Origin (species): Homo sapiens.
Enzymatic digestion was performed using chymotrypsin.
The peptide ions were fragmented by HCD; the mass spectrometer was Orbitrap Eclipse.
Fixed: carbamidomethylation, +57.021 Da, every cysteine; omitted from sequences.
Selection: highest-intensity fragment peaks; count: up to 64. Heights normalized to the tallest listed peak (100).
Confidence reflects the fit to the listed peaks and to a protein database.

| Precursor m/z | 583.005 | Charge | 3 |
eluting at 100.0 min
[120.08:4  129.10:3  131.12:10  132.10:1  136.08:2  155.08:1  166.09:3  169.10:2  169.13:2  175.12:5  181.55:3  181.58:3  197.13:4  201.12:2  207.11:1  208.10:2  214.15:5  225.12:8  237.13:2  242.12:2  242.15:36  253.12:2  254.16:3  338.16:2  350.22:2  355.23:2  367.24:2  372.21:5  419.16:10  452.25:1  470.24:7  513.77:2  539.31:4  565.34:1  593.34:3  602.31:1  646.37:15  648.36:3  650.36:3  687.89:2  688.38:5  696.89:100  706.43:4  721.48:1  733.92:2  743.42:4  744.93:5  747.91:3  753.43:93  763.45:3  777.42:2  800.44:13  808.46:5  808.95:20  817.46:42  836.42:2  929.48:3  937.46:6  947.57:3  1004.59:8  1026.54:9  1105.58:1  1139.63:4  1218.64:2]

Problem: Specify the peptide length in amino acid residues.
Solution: The peptide is 15 residues long.

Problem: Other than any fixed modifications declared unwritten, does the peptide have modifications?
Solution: No, none.

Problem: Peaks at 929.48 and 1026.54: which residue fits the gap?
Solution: A gap of 97.06 fits proline (P), residue mass 97.05.

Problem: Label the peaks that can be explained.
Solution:
175.12	y_1
646.37	y_5
743.42	y_6
372.21	y_6(2+)
800.44	y_7
929.48	y_8
1026.54	y_9
513.77	y_9(2+)
1139.63	y_10
648.36	y_11(2+)
696.89	y_12(2+)
753.43	y_13(2+)
817.46	y_14(2+)
242.15	b_2
355.23	b_3
721.48	b_6
947.57	b_8
1004.59	b_9
688.38	y_12-NH3(2+)
744.93	y_13-NH3(2+)
808.46	y_14-H2O(2+)
808.95	y_14-NH3(2+)
225.12	b_2-NH3
214.15	a_2
155.08	internal GP
254.16	internal PR
367.24	internal IPR
593.34	internal PRLPE
650.36	internal PRLPEG
120.08	Imm-F

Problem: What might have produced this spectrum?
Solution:
* IQIPRLPEGPPNFLR	99%